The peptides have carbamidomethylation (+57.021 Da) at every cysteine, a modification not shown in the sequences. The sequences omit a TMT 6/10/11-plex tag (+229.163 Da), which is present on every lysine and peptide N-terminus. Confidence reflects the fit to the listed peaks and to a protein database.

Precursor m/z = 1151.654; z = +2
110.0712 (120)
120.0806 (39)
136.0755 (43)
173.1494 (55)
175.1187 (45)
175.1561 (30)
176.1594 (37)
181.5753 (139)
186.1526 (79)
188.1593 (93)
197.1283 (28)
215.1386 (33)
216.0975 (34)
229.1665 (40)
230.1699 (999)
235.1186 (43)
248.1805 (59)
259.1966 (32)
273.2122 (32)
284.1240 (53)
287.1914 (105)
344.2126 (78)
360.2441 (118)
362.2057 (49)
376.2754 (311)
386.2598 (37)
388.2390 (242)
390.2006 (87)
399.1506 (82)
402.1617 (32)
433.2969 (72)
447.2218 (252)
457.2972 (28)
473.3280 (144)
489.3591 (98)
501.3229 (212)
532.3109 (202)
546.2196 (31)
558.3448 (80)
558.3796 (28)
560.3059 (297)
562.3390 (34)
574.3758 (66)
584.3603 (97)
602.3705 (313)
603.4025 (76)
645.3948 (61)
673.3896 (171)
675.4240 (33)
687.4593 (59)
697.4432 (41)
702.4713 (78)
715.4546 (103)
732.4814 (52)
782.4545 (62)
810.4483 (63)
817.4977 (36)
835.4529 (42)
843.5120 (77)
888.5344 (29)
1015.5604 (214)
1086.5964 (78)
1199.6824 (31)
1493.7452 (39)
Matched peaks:
- cleaved tag, 230.1699
- b4, 602.3705
- y1, 376.2754
- b2, 388.2390
- b8, 1015.5604
- b3, 501.3229
- a3, 473.3280
- a2, 360.2441
- b1, 287.1914
- b5, 715.4546
- y2, 489.3591
- b4-H2O, 584.3603
- b9, 1086.5964
- y4, 702.4713
- b6, 843.5120
- y3, 603.4025
- a4, 574.3758
- a5, 687.4593
- b5-H2O, 697.4432
- y5, 817.4977
- internal-SQAD, 402.1617
- a1, 259.1966
- b10, 1199.6824
- y6, 888.5344
Top candidate: GTLTLQGDALSQADVNLK
Confidence: near certain
Other possibilities: none
Calculated mass: 2301.2946 Da
Matched intensity: 55%
Cleavages seen: 15 of 17
Species: Mus musculus
Precursor neutral mass: 2301.293 Da

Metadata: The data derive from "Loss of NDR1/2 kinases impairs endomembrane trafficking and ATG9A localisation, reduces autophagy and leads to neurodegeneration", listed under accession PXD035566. The sample comes from Mus musculus. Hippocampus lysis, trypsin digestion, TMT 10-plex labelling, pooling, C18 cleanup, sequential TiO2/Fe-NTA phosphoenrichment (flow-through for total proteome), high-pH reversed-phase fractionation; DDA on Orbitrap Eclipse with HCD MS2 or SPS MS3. The digest was prepared with trypsin. The mass spectrometer used was Orbitrap Eclipse, with HCD as the fragmentation method.